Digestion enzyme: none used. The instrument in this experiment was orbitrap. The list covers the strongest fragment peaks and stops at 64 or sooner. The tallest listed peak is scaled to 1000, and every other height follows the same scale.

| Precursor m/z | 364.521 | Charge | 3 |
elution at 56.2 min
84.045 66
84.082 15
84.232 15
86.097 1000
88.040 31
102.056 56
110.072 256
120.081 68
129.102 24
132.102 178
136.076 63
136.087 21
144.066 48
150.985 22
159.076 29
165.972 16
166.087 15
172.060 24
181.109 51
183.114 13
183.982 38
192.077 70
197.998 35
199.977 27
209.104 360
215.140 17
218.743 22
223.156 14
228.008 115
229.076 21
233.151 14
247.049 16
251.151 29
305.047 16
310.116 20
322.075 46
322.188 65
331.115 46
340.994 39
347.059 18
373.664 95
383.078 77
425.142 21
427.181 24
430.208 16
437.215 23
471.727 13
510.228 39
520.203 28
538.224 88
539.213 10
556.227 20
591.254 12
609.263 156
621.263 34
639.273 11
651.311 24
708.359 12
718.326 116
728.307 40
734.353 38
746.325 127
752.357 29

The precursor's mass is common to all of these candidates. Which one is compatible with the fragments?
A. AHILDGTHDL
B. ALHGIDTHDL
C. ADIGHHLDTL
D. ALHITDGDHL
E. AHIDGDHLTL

The answer is E, AHIDGDHLTL. b and y ions that find a matching peak: 4 for A, 3 for B, 3 for C, 4 for D and 9 for E.

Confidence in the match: near certain
Peak annotations: L/I immonium at 86.097, D immonium at 88.040, H immonium at 110.072, y1 at 132.102, a2 at 181.109, b2 at 209.104, y2-H2O at 215.140, int HI-CO at 223.156, y2 at 233.151, int HI at 251.151, int GDH at 310.116, b3 at 322.188, b7^2+ at 373.664, int DGDH at 425.142, b8^2+ at 430.208, b4 at 437.215, b9-H2O^2+ at 471.727, b6-H2O at 591.254, b6 at 609.263, a7 at 718.326, b7-H2O at 728.307, b7 at 746.325, y7-H2O at 752.357